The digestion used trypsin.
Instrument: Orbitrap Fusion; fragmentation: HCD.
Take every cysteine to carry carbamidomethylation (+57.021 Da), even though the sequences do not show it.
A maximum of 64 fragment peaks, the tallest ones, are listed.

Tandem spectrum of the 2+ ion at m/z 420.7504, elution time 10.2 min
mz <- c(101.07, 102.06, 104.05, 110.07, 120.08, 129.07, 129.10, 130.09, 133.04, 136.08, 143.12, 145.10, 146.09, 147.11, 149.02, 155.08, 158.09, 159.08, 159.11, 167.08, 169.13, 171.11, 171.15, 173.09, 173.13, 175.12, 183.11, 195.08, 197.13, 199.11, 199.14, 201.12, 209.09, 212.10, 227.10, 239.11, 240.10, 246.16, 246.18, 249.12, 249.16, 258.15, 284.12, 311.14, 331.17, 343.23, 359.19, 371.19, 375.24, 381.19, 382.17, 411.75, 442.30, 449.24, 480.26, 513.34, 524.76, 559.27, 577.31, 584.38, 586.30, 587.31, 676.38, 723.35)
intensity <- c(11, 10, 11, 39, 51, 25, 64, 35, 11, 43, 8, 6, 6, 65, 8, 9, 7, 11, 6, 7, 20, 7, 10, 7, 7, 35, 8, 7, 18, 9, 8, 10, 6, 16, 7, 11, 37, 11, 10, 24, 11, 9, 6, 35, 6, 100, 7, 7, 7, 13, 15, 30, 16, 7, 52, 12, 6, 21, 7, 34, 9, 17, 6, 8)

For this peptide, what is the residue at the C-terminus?
That is lysine (K).

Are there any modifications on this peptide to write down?
Negative.

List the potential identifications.
QQAAVPVK (0.99)

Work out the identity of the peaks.
343.23  y3
147.11  y1
129.10  y1-H2O
480.26  b5-H2O
240.10  b2-NH3
130.09  y1-NH3
311.14  b3-NH3
584.38  y6
411.75  precursor-H2O^2
169.13  internal-VP-CO
197.13  internal-VP
442.30  y4
382.17  b4-NH3
381.19  b4-H2O
513.34  y5
101.07  a1
239.11  b2-H2O
246.18  y2
143.12  internal-AV-CO
577.31  b6-H2O
171.11  internal-AV
676.38  b7-H2O